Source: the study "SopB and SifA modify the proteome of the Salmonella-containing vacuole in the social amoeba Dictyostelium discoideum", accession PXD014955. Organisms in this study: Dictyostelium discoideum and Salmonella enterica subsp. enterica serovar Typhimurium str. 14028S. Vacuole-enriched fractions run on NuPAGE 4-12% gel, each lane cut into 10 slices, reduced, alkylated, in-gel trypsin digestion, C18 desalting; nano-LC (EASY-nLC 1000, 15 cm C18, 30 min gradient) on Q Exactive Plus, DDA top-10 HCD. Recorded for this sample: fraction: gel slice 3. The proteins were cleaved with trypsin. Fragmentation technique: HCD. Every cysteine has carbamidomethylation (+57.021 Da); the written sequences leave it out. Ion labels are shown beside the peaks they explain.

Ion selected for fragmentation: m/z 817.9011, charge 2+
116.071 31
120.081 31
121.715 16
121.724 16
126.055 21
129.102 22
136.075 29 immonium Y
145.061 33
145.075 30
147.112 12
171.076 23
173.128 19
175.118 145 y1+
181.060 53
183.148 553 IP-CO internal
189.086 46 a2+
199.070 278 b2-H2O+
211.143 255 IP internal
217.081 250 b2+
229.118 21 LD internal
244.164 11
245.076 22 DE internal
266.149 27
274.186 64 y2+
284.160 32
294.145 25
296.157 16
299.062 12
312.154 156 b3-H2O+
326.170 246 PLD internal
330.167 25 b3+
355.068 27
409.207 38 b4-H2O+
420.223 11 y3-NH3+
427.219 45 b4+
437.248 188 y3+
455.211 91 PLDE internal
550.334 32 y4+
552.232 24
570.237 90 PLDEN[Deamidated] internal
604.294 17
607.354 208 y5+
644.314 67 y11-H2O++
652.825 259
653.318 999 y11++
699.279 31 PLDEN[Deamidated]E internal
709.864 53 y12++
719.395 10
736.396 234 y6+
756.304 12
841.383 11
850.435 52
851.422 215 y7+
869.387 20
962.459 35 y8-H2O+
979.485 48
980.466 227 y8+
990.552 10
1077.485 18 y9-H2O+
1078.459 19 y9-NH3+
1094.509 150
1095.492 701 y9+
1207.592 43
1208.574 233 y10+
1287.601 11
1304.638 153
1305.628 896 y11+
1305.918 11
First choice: ESIPLDEN[Deamidated]EGIYVR
Confidence in the match: firm
Modifications: deamidation on N8 | Molecular formula: C71H111N17O27 | Calculated monoisotopic mass: 1633.7835 Da | Share of listed intensity explained: 84% | Cleavages seen: 12 of 13 | Protein: Major vault protein alpha (mvpA, P34118) | Taxon: Dictyostelium discoideum | Measured neutral mass: 1633.788 Da | Order not fixed by the main ion series: E1-S2